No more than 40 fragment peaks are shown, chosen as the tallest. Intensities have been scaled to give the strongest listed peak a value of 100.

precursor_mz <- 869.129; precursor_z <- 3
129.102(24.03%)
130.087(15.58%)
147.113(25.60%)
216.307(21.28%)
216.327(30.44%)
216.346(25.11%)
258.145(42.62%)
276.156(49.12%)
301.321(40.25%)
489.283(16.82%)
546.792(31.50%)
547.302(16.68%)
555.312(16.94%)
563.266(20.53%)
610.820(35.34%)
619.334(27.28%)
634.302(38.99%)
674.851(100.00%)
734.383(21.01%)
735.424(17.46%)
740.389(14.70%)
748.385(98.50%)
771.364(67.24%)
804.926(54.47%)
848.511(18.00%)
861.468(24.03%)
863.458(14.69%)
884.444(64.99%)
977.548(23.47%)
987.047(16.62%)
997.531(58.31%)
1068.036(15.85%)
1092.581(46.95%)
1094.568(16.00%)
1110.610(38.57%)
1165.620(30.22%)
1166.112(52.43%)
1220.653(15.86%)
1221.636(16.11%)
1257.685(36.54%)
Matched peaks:
mz,ion
147.113,y1
276.156,y2
563.266,y5
634.302,y6
771.364,y7
884.444,y8
997.531,y9
1110.610,y10
1257.685,y11
735.424,b7
848.511,b8
977.548,b9
489.283,b9^2+
1092.581,b10
546.792,b10^2+
610.820,b11^2+
674.851,b12^2+
748.385,b13^2+
804.926,b14^2+
861.468,b15^2+
1165.620,b21^2+
129.102,y1-H2O
130.087,y1-NH3
258.145,y2-H2O
547.302,y10-NH3^2+
1221.636,b22-NH3^2+
863.458,prec-NH3^3+
1166.112,b21^2+ isotope
Leading candidate: LAHRVSALEDQQFLIIHATADEK (almost certain)
Modifications: none | Elemental formula: C115H185N33O36 | Intensity explained: 80% | Cleavages seen: 14 of 22 | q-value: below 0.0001 | Protein: A-type potassium channel modulatory protein DPP6 (Dpp6, Q9Z218) | Protein positions: 711-733 | Measured neutral mass: 2604.365 Da | Residues the ladder does not order: L1-A7, T19-D21

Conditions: The sample analysed here came from Mus musculus. Sample details: strain: C57BL/10J; extract: SDS lysate, MED FASP LysC and trypsin digest. Digestion protease: trypsin. Mass spectrometer: Q Exactive HF. Fragmentation method: HCD.